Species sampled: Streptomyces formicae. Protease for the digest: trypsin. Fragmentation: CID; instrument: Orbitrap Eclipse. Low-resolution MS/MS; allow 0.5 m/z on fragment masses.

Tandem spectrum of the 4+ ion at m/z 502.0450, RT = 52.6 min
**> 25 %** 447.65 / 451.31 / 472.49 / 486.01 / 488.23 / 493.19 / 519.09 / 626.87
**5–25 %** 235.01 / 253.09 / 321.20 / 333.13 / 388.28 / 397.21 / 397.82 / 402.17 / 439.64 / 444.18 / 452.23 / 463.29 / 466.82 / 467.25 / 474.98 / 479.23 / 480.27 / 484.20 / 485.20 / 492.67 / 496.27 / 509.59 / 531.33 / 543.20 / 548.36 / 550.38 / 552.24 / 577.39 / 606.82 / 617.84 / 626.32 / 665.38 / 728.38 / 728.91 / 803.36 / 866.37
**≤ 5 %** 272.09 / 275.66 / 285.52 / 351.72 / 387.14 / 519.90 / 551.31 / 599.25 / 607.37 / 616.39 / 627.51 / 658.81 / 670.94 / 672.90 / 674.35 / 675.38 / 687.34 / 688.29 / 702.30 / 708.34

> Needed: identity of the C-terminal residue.
Lysine [K].

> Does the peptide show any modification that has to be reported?
Yes; a TMTpro tag on the N-terminus, carbamidomethylation on C2, a TMTpro tag on K6 and a TMTpro tag on K9.

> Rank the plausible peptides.
1. (+304.21)-SC(+57.02)LQDK(+304.21)DVK(+304.21) - confident

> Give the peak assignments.
333.13 [y3^2+ or b3^2+]; 388.28 [b4-H2O^2+]; 447.65 [y6^3+]; 451.31 [y1]; 452.23 [y1 isotope]; 550.38 [y2]; 551.31 [y2 isotope]; 552.24 [b2]; 665.38 [y3 or b3]; 728.38 [b7^2+]

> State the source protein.
Putative lipoprotein (KY5_3625, A0A291QAZ0), residues 74 to 82.

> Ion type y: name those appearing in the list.
y1, y2 and y6.

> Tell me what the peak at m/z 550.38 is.
The ion y2 gives the peak at m/z 550.38; it corresponds to the last 2 residues (VK), charge 1+.